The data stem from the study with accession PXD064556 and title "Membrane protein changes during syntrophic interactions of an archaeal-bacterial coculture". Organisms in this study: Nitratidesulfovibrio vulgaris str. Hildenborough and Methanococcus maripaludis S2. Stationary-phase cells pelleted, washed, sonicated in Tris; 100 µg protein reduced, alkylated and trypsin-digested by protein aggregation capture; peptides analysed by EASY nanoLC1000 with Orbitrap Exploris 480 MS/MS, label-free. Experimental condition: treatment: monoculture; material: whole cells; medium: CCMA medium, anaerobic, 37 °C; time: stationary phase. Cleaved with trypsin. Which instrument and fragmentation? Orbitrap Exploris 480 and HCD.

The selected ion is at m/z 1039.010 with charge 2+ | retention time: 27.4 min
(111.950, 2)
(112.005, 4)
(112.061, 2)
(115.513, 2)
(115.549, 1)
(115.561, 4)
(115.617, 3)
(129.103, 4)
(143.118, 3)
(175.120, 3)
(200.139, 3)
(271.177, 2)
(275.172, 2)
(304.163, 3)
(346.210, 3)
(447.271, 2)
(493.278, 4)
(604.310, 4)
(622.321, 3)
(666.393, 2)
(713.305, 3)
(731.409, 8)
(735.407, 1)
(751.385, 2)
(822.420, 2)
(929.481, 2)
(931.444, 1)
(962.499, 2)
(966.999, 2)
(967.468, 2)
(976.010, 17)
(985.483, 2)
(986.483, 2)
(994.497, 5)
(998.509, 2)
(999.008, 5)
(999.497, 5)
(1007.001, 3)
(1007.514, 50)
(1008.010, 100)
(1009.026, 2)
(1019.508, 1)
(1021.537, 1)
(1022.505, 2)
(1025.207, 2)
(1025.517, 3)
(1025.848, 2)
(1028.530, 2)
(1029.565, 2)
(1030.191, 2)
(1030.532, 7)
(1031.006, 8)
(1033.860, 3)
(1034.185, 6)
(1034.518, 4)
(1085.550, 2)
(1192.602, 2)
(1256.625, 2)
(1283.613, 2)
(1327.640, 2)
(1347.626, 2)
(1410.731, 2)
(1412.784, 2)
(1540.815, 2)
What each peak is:
y(3): 275.172
y(4): 346.210
y(5): 493.278
y(6): 622.321
y(7): 735.407
b(5): 713.305
y(1)-H2O: 129.103
y(2)-H2O: 200.139
y(6)-H2O: 604.310
y(9)-NH3: 962.499
Top hit: M[+15.9949]FRFDKEQMIIEFAGAK
Reliability: strong
Other candidates: none found
Modified residues: oxidation on M1; Share of listed intensity explained: 9%; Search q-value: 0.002; Organism: Methanococcus maripaludis; Order not fixed by the main ion series: M1-D5, K6-I10, G15-K17